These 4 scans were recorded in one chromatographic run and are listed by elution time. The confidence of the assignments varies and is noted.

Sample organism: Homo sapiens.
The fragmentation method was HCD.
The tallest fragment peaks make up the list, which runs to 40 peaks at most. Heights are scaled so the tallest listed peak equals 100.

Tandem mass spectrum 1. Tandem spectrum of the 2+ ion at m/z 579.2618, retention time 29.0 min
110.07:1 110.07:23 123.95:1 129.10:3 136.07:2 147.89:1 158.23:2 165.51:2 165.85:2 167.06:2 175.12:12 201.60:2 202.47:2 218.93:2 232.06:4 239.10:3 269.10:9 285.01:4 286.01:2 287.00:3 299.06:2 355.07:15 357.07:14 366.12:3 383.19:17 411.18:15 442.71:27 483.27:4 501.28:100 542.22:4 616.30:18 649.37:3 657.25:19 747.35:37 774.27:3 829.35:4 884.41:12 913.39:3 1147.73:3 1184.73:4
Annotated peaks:
110.07  imm H
175.12  y1
269.10  internal HM
383.19  a3
411.18  b3
442.71  y7(2+)
483.27  y4-H2O
501.28  y4
542.22  b4
616.30  y5
657.25  b5
747.35  y6
884.41  y7
Candidate peptides: {"C[+57.0215]LHMDPTQR": "confident, 99%"}

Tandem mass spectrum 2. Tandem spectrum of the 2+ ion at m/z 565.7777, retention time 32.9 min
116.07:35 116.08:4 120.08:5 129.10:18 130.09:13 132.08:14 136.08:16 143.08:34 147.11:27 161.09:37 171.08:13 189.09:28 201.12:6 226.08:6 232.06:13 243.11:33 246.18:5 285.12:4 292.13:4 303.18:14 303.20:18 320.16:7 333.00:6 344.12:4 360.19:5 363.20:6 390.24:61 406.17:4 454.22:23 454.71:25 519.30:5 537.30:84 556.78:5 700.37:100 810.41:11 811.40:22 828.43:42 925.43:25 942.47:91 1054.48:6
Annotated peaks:
120.08  imm F
129.10  y1-H2O
130.09  y1-NH3
136.08  imm Y
147.11  y1
161.09  a2
171.08  b2-H2O
189.09  b2
243.11  internal NQ
246.18  y2
285.12  b3-H2O
292.13  internal QY
303.20  y3
390.24  y4
406.17  internal NQY
537.30  y5
700.37  y6
810.41  y7-H2O
811.40  y7-NH3
828.43  y7
925.43  y8-NH3
942.47  y8
Candidate peptides: {"STNQYFSGVK": "confident, 99%"}

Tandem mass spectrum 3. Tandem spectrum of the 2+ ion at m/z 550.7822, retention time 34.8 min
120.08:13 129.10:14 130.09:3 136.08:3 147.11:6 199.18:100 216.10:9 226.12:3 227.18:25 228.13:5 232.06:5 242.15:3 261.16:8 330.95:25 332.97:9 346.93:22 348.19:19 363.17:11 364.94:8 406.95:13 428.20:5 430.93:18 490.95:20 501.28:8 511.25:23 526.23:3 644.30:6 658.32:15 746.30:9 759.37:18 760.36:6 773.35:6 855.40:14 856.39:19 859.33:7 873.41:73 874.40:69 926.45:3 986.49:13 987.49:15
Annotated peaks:
120.08  imm F
129.10  y1-H2O
130.09  y1-NH3
136.08  imm Y
147.11  y1
199.18  a2
227.18  b2
261.16  y2
348.19  y3
511.25  y4
658.32  y5
759.37  y6
856.39  y7-H2O
874.40  y7
987.49  y8
Candidate peptides: {"IIN[+0.9840]TFYSNK": "leaning, 65%", "IINTFYSNK selected as M+1": "doubtful, 25%"}
Deamidation and a 13C precursor both add about 1 Da.

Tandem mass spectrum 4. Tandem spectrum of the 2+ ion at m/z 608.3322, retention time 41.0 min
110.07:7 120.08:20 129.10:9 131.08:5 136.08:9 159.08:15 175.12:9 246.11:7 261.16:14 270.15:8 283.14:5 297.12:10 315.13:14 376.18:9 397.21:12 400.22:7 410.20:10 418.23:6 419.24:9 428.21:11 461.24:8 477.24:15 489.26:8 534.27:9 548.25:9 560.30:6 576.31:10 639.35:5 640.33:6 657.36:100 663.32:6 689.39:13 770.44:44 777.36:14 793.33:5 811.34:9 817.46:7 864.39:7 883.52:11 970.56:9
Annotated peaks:
129.10  y1-H2O
131.08  a2
159.08  b2
246.11  b3
261.16  y2
315.13  b4-H2O
376.18  y3
397.21  internal PALD
428.21  b5-H2O
489.26  y4
560.30  y5
639.35  y6-H2O
640.33  y6-NH3
657.36  y6
770.44  y7
883.52  y8
970.56  y9
Candidate peptides: {"TGSSILPALDNK": "confident, 99%"}